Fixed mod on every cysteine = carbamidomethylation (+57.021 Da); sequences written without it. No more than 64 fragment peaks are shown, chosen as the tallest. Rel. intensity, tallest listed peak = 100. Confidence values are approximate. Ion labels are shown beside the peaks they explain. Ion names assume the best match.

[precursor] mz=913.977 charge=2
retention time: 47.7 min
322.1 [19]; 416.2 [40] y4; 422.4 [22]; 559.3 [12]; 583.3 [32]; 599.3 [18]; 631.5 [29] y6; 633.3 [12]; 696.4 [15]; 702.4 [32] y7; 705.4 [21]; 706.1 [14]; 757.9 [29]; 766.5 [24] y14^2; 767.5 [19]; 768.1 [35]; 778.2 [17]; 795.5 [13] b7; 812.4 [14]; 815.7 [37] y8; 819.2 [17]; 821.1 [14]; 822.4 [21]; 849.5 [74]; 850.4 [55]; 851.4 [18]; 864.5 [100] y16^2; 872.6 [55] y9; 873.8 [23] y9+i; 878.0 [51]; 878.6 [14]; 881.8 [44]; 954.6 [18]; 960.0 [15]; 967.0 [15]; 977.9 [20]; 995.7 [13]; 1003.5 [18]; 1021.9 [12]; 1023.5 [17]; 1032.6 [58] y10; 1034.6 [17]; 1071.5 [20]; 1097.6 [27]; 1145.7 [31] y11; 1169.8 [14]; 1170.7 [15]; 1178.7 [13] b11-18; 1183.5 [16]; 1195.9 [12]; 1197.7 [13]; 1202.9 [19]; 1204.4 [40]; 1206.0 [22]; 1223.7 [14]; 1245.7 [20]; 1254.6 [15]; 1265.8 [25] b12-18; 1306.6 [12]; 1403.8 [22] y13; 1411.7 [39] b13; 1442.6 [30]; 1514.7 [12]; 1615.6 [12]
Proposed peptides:
1. VPVQEELCGLASKPGSR	99%
Chemical formula: C77H131N23O26S
Matched intensity: 34%
Backbone bonds with an ion: 10 of 16
Protein: A disintegrin and metalloproteinase with thrombospondin motifs 13 (ADAMTS13, Q76LX8)
Protein positions: 926-942
Protein's organism: Homo sapiens
Measured neutral mass: 1825.939 Da

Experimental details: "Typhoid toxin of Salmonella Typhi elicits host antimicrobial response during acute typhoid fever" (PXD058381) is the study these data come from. The sample material stems from Homo sapiens. Conditions of this sample: material: blood plasma, immunodepleted of 14 abundant proteins. enzyme=trypsin. Precursors were fragmented using CID; instrument: LTQ Orbitrap Elite. Fragment tolerance: 0.5 m/z.